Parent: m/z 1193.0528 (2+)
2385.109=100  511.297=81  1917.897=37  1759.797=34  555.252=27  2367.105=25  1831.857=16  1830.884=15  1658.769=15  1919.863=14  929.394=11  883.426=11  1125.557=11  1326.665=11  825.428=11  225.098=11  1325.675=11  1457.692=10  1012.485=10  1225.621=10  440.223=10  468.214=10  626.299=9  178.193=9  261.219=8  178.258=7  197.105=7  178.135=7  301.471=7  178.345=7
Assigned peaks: 197.105 int(SH-CO), 225.098 int(SH), 440.223 a5, 468.214 b5, 511.297 y5, 555.252 b6, 626.299 b7, 883.426 y8, 929.394 b10, 1012.485 y9, 1125.557 y10, 1325.675 y12, 1658.769 y15, 1759.797 b17, 1830.884 y17, 1917.897 y18, 2385.109 precursor
Possible peptides:
* SGVSHSATSDMTVIEQEDAPAPR: 99%
Mods: none
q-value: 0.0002
Protein match: ADP-ribosylation factor GTPase-activating protein 3 (LOC113500324, A0A7E5W8B3)

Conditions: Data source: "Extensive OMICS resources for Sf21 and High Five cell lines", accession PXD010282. The study covers Spodoptera frugiperda and Trichoplusia ni. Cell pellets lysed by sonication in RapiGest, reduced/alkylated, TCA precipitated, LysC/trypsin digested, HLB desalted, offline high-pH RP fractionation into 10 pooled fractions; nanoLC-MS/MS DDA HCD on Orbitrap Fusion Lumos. Conditions of this sample: strain: High Five; material: cells; extract: tryptic peptides, high pH reversed-phase prefractionated; method: MaxQuant Andromeda peak list, HCD FTMS. Cleavage enzyme: trypsin. Where isotope peaks gave a fragment's charge, it was converted to its singly charged m/z.